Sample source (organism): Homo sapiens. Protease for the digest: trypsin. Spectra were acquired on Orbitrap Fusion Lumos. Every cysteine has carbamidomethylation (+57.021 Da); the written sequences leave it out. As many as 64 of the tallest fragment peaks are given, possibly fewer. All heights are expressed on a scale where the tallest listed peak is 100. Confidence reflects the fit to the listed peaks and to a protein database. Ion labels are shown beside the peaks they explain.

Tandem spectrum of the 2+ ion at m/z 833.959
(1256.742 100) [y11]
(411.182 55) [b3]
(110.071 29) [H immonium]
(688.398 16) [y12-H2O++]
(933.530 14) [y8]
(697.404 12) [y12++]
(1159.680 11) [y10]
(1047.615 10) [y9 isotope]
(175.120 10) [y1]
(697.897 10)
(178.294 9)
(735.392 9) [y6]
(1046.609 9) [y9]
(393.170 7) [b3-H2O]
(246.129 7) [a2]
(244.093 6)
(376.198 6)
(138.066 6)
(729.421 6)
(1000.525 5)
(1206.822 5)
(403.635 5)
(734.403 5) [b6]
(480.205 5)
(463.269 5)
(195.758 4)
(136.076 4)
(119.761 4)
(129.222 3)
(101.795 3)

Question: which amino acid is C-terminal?
The residue is arginine (R).

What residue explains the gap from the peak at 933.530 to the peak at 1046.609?
It works out to 113.079, which fits leucine or isoleucine (L/I) (residue mass 113.084).

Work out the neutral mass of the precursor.
The value is 1665.903 Da, the product of (m/z − 1.00728) and 2.

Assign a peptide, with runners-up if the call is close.
1. CLHPLLVVVSCLTR	99%

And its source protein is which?
ATP-dependent RNA helicase DHX30 (DHX30, Q7L2E3), residues 895 to 908.

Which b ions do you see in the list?
b3 and b6.

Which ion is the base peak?
At m/z 1256.742: y11, corresponding to the last 11 residues (PLLVVVSCLTR), charge 1+.